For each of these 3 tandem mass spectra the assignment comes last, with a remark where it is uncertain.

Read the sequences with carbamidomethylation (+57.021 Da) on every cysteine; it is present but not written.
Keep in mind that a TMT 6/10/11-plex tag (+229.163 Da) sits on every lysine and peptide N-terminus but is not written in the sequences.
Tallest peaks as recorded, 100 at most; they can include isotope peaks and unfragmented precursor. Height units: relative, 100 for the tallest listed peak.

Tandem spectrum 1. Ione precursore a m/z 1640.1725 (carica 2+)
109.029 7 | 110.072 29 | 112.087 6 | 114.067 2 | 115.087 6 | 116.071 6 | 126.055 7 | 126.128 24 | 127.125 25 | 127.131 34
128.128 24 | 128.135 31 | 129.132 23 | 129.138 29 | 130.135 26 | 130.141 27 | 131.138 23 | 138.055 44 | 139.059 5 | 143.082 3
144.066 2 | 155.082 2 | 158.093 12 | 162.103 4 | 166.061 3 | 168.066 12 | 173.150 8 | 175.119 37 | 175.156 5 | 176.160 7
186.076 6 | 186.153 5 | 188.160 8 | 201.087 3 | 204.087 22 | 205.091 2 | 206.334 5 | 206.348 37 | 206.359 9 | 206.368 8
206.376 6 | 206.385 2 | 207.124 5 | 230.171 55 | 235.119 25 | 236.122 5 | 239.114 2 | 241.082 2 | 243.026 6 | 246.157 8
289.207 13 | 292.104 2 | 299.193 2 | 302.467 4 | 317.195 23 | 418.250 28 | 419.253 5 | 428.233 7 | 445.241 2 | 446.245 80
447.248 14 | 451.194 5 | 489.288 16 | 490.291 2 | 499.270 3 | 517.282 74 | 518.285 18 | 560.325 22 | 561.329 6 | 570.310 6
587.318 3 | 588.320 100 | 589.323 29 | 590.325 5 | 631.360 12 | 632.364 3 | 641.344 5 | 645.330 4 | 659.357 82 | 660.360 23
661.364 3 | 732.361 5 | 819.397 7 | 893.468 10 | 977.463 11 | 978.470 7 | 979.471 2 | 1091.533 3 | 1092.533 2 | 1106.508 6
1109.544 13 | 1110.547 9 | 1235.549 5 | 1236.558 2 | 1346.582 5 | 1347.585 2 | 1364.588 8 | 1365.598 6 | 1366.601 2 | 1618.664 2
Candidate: unknown

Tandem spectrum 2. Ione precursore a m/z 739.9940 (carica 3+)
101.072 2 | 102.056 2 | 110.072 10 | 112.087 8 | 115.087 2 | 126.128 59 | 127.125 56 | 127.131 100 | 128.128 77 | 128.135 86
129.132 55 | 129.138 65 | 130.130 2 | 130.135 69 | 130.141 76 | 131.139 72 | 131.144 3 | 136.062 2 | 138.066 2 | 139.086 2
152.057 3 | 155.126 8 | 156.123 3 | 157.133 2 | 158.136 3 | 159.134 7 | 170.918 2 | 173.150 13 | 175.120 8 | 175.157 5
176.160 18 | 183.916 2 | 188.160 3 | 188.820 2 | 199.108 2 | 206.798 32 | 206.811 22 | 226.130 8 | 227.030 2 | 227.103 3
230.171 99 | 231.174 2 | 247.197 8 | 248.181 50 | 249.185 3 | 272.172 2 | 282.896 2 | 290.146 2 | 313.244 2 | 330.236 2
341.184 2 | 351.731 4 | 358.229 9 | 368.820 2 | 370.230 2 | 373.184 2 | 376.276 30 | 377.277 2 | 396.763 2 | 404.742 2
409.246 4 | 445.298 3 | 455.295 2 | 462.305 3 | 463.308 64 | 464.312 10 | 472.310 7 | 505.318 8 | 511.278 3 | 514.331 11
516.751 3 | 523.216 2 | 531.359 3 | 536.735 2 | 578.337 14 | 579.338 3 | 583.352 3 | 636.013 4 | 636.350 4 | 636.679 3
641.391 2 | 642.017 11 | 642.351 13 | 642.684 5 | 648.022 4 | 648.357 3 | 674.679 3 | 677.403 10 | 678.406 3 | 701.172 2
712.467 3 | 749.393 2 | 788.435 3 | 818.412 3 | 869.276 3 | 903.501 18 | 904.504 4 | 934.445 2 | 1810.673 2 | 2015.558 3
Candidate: QRS[Phospho]RSGS[Phospho]S[Phospho]PEVDSK
Match confidence: 0.50
Also possible: QRS[Phospho]RS[Phospho]GSS[Phospho]PEVDSK (prob. 0.40); QRS[Phospho]RS[Phospho]GS[Phospho]SPEVDSK (prob. 0.10)
Same sequence; the site is what is uncertain.
What each peak is for the first candidate:
Imm-Q	101.072
Imm-E	102.056
Imm-R-17	112.087
tag reporter	126.128
tag reporter	127.125
tag reporter	127.131
tag reporter	128.128
tag reporter	128.135
tag reporter	129.132
tag reporter	129.138
tag reporter	130.130
tag reporter	130.135
tag reporter	130.141
tag reporter	131.139
tag reporter	131.144
intact tag	230.171
intact tag isotope	231.174
a1	330.236
b1	358.229
b4-98^2+	370.230
y1	376.276
y1 isotope	377.277
y2-18	445.298
y2	463.308
y2 isotope	464.312
b2	514.331
y3	578.337
y3 isotope	579.338
b3-98	583.352
y4	677.403
y4 isotope	678.406
y5-18	788.435
y6	903.501
y6 isotope	904.504

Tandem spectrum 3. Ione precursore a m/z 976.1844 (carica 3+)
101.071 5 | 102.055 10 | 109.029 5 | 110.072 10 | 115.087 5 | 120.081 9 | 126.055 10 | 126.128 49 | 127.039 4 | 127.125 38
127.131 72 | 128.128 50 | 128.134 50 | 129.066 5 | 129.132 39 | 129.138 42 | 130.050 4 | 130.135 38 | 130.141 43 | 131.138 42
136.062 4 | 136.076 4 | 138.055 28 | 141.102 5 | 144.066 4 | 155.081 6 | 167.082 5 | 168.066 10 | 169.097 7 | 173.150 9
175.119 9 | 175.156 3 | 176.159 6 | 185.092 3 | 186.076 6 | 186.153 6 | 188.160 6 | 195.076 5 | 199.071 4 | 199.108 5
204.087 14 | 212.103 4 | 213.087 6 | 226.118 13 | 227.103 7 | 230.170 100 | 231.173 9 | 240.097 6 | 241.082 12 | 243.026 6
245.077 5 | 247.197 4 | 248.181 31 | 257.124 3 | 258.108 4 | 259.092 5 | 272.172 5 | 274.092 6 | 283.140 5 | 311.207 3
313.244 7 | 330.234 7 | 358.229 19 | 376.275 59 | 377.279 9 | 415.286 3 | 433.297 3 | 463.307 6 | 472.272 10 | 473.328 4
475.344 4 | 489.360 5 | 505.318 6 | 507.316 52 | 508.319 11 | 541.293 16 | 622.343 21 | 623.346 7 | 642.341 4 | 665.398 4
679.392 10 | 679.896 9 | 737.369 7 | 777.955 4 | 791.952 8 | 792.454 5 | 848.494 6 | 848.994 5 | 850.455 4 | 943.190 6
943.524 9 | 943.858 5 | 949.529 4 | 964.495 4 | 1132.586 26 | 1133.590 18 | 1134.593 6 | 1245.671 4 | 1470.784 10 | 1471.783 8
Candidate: not identified

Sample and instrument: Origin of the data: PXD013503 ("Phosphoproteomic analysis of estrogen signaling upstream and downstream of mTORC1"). Taxon: Homo sapiens. These spectra were measured on Q Exactive.